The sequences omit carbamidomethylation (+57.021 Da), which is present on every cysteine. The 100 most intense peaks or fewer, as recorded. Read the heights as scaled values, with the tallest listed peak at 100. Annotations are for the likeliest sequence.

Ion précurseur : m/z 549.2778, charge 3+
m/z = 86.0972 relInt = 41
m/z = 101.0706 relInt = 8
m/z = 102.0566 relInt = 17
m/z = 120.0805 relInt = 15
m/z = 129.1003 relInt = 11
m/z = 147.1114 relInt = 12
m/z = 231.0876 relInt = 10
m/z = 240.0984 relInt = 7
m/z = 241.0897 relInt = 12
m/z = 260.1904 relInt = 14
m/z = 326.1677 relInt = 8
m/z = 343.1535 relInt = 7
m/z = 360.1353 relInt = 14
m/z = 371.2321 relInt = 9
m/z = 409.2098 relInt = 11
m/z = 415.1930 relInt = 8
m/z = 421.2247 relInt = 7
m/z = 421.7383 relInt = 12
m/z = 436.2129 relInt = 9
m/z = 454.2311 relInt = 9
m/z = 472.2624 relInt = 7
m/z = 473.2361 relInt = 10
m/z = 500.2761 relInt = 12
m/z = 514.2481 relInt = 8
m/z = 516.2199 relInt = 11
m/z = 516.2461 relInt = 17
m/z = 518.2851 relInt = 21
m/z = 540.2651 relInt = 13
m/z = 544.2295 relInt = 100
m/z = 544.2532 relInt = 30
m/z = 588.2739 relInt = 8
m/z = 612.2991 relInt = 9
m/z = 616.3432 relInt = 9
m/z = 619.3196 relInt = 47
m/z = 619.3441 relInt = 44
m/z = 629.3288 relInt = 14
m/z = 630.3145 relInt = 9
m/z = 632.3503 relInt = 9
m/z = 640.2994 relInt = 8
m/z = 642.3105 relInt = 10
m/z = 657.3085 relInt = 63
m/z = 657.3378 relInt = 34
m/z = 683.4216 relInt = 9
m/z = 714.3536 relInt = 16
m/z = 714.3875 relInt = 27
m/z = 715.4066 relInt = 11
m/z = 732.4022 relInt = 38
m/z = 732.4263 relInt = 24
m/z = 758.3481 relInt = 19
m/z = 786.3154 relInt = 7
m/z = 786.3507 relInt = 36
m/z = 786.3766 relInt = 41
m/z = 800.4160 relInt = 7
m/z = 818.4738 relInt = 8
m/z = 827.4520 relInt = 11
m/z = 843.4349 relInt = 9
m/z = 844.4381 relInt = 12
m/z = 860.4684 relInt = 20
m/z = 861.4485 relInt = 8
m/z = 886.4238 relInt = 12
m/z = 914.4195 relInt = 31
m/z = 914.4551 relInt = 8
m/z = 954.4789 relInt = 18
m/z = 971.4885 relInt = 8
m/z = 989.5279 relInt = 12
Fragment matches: y1 at 147.1114 | y2 at 260.1904 | y4 at 518.2851 | y5 at 619.3196 | y6 at 732.4022 | y7 at 860.4684 | y8 at 989.5279 | y11+++ at 454.2311 | b3 at 415.1930 | b4 at 544.2295 | b5 at 657.3085 | b6 at 786.3507 | b7 at 914.4195 | b8++ at 514.2481 | y1-H2O at 129.1003 | y3-H2O at 371.2321 | y4-H2O at 500.2761 | y6-H2O at 714.3875 | y7-NH3 at 843.4349 | y7-H2O++ at 421.7383 | y8-H2O at 971.4885 | b5-NH3 at 640.2994 | internal-TEE at 360.1353 | imm L/I at 86.0972 | imm Q at 101.0706
Match: REEEIEQLTEELK (confidence 0.99)
Mods: none
Monoisotopic mass: 1644.8206 Da
Precursor mass error: -5.5 ppm
Backbone bonds with an ion: 10 of 12
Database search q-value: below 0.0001
Protein match: Structural maintenance of chromosomes protein 5 (SMC5, Q8IY18)
Residues: 896-908
Organism: Homo sapiens
Precursor neutral mass: 1644.812 Da

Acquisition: The sample originates from Homo sapiens. Sample conditions: material: induced pluripotent stem cells; strain: 32R1-P32. Digestion protease: trypsin. The peptides were measured on TripleTOF 5600.